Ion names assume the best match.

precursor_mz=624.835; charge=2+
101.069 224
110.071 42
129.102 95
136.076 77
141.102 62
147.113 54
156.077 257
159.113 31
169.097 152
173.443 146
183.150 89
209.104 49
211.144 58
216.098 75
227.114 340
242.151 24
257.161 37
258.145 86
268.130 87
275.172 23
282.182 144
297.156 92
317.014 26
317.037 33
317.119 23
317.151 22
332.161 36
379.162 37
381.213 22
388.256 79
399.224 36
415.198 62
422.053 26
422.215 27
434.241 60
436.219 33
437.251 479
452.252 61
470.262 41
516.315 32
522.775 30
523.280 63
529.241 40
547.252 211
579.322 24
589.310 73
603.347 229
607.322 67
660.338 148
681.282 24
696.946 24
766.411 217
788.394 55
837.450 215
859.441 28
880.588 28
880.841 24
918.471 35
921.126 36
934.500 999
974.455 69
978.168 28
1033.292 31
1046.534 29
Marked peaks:
y8: 934.50
y5: 603.35
y6: 766.41
y7: 837.45
internal-PAYSQ: 547.25
b2-H2O: 169.10
internal-PAYSQI: 660.34
y1-H2O: 129.10
b3-H2O: 297.16
y2-NH3: 258.15
y3: 388.26
Y immonium: 136.08
y1: 147.11
internal-YSQ: 379.16
y2-H2O: 257.16
internal-PAY: 332.16
y4: 516.32
a2: 159.11
y9-H2O 2+: 522.78
y2: 275.17
Candidate: VSQPAYSQIQK
P(correct): 99%
Modified residues: none; Formula: C55H89N15O18; Calculated monoisotopic mass: 1247.6510 Da; Cleavages seen: 8 of 10; Protein: RecQ-mediated genome instability protein 1 (RMI1, Q9H9A7); Protein positions: 95-105; Species: Homo sapiens; Neutral mass: 1247.655 Da; Residues the ladder does not order: V1-Q3

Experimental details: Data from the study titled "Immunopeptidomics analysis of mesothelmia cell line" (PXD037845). Sampled organism(s): Homo sapiens. Enzyme field: none; sample not digested. Spectra were acquired on Orbitrap Fusion.